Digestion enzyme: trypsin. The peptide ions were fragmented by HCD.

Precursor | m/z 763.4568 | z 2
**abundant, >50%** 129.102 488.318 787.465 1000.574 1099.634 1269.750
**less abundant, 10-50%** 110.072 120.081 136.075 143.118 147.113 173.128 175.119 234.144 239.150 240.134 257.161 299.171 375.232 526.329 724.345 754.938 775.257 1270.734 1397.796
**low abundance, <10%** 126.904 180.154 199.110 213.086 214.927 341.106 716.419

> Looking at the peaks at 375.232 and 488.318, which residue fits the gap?
Between the peaks lies a gap of 113.086, matching leucine or isoleucine (L/I), for which the residue mass is 113.084.

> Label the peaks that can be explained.
175.12 = y1 +R; 375.23 = y3 +LS; 488.32 = y4 +I; 716.42 = y6 +LD; 787.47 = y7 +A; 1000.57 = y9 +NV; 1099.63 = y10 +V; 1269.75 = y12 +GL; 1397.80 = y13 +Q; 257.16 = b2 +KQ; 526.33 = b5 +GLV; 239.15 = b2-H2O; 240.13 = b2-NH3; 754.94 = precursor-NH3++; 299.17 = int. QGL

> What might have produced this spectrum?
KQGLVNVALDILSR 99%

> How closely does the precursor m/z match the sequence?
m/z calculated: 763.4567. Resulting error: +0.2 ppm.